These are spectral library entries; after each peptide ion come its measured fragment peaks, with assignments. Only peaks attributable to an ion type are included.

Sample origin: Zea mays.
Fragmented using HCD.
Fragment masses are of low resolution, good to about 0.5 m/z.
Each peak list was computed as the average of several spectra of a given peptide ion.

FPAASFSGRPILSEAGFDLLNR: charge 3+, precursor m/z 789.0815
[
    1061.4 <100> y20++
    1025.9 <78> y19++
    990.3 <71> y18++
    946.8 <33> y17++
    873.3 <25> y16++
    515.4 <21> y4+
    1109.9 <19> y21++
    740.4 <17> y21+++
    245.1 <16> b2+
    217.2 <15> a2+
    834.6 <13> y7+
    905.6 <11> y8+
    316.2 <11> b3+
    829.8 <10> y15++
    1444.9 <8> y13+
    1052.4 <8> y20-H2O++
    1121.7 <8> y10+
    1016.8 <7> y19-H2O++
    359.3 <6> a4+
    387.4 <6> b4+
    981.4 <6> y18-H2O++
    630.5 <5> y5+
    516.4 <5> y4+ iso1
    175.1 <5> y1+
    906.6 <4> y8+ iso1
    1445.9 <4> y13+ iso1
    835.6 <4> y7+ iso1
    777.6 <4> y6+
    1234.7 <4> y11+
    1122.7 <3> y10+ iso1
]
Assignment confidence: 99%

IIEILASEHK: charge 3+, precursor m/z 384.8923
[
    571.4 <100> y5+
    684.5 <69> y6+
    500.3 <58> y4+
    797.5 <26> y7+
    553.3 <24> y5-H2O+
    572.3 <15> y5+ iso1
    482.3 <11> y4-H2O+
    413.4 <10> y3+
    318.2 <10> b6-H2O++
    207.2 <10> y3++
    908.7 <5> y8-H2O+
]
Assignment confidence: 99%

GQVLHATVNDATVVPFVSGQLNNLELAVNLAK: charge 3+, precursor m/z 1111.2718
[
    1405.9 <100> b14+
    1189.7 <72> b12-H2O+
    445.4 <68> y4+
    1190.7 <67> b12-H2O+ iso1
    1198.8 <48> y11+
    1306.8 <47> b13+
    1307.8 <47> b13+ iso1
    615.5 <46> y6+
    604.7 <43> b12++
    218.3 <40> y2+
    544.6 <40> y5+
    806.6 <40> b8+
    606.5 <37> b6+
    728.6 <36> y7+
    518.6 <36> b10++
    1035.7 <35> b10+
    1584.0 <35> y15+
    1207.7 <35> b12+
    857.6 <33> y8+
    1106.7 <31> b11+
    186.3 <29> b2+
]
Assignment confidence: 99%

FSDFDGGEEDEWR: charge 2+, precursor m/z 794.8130
[
    977.4 <100> y8+
    1092.4 <72> y9+
    978.4 <40> y8+ iso1
    1239.5 <27> y10+
    734.4 <23> y5+
    332.2 <23> b3-H2O+
    1354.6 <21> y11+
    605.3 <17> y4+
    863.4 <13> y6+
    1355.6 <11> y11+ iso1
]
Assignment confidence: 99%